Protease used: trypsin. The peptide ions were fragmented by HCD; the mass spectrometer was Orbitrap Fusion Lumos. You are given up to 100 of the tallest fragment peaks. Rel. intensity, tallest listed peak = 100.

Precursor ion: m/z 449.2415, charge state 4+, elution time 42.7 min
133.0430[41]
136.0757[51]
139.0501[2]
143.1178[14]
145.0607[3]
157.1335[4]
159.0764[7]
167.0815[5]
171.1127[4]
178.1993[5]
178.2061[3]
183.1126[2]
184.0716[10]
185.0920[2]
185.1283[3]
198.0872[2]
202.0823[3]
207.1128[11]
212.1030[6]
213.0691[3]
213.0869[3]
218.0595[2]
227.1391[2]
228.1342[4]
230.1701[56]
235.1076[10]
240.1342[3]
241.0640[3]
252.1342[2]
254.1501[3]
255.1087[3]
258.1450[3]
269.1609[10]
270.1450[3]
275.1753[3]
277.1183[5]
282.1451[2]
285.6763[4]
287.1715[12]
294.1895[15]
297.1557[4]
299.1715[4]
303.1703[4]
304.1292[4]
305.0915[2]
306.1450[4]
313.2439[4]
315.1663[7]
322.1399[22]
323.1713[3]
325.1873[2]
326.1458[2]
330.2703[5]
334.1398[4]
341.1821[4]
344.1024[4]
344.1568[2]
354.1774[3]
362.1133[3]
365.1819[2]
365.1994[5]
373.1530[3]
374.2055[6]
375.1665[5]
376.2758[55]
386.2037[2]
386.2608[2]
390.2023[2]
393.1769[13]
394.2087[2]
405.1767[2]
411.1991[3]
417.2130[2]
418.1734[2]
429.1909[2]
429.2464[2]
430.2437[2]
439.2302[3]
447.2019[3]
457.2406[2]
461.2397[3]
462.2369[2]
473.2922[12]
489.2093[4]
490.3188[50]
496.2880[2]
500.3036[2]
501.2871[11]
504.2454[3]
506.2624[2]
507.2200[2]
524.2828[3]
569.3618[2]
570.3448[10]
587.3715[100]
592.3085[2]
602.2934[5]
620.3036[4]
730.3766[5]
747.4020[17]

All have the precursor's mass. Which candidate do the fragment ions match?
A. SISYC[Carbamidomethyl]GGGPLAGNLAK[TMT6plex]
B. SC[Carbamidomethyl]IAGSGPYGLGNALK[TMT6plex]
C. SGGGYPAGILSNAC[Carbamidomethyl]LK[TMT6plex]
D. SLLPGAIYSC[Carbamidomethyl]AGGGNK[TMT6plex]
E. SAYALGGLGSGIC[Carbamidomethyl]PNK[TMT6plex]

Best fit: E
How many b and y ions match? 1 for A, 2 for B, 3 for C, 2 for D and 11 for E.

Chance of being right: 99%
Ions assigned:
133.0430  C(cam) immonium
136.0757  Y immonium
143.1178  LG-28 internal
145.0607  GS internal
157.1335  AL-28 internal
159.0764  b2
171.1127  LG internal
184.0716  GSG-18 internal
185.1283  AL internal
202.0823  GSG internal
207.1128  AY-28 internal
212.1030  PN internal
228.1342  LGG internal
230.1701  tag ion
235.1076  AY internal
240.1342  LGS-18 internal
258.1450  LGS internal
285.6763  y3-17^2+
294.1895  y3^2+
299.1715  ALGG internal
304.1292  b3-18
306.1450  AYA internal
315.1663  GLGS internal
322.1399  b3
365.1819  a4
374.2055  y4^2+
375.1665  b4-18
376.2758  y1
393.1769  b4
418.1734  SGIC[Carbamidomethyl] internal
473.2922  y2-17
490.3188  y2
506.2624  b5
569.3618  y3-18
570.3448  y3-17
587.3715  y3
592.3085  a7
602.2934  b7-18
620.3036  b7
730.3766  y4-17
747.4020  y4